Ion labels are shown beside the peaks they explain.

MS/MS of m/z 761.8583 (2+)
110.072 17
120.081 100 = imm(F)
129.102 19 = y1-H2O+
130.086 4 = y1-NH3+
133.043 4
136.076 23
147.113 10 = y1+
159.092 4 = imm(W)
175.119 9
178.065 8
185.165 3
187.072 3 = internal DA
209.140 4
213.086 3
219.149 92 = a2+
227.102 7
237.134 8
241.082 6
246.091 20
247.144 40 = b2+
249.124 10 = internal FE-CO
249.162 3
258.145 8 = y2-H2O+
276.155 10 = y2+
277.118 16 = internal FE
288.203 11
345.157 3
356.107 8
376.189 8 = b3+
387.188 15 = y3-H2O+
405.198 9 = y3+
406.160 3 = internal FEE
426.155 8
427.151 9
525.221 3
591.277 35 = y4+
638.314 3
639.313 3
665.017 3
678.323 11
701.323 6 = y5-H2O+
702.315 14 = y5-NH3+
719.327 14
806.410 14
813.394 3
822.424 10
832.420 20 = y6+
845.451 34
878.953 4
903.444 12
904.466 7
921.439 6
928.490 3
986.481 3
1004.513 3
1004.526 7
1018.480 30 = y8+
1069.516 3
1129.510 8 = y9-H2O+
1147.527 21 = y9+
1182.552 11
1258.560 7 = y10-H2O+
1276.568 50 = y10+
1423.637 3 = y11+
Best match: VFEEDALQWEEK (high, 99%)
Mods: none | Explained intensity: 64% | Cleavages seen: 9 of 11 | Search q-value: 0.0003

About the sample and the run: The specimen is from Nematostella vectensis. Digestion of the proteins employed trypsin. Mass spectrometer: Q Exactive. Where isotope peaks gave a fragment's charge, it was converted to its singly charged m/z.